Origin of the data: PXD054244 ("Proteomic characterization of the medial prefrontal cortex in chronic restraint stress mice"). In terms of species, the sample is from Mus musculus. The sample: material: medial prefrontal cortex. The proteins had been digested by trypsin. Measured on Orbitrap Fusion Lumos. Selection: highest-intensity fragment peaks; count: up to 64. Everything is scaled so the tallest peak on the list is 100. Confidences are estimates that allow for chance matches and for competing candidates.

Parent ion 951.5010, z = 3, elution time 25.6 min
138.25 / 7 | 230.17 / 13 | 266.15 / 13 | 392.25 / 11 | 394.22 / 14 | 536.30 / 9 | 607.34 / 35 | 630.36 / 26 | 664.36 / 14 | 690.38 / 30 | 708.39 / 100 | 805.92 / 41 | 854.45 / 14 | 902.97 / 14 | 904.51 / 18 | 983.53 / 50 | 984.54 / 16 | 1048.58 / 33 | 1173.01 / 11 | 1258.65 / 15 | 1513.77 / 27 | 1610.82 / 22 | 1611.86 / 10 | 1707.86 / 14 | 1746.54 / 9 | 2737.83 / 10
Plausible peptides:
  [+304.2071]-SSGATPVSGPPPPSASSTPAGQPTAVSR, probability 0.90
Modifications: a TMTpro tag on the N-terminus
Formula: C115[13C]7H199N33[15N]2O43
Calculated monoisotopic mass: 2851.4637 Da
Mass error: +6.1 ppm
Bond coverage: 12 of 27
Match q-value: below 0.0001
Organism: Mus musculus
Matched peaks: {"y6": 630.36, "y10": 983.53, "y13": 1258.65, "y16": 1513.77, "y17": 1610.82, "y17++": 805.92, "y18": 1707.86, "y18++": 854.45, "y19++": 902.97, "b1": 392.25, "b3": 536.30, "b4": 607.34, "b5": 708.39, "b7": 904.51, "b9": 1048.58, "b5-H2O": 690.38}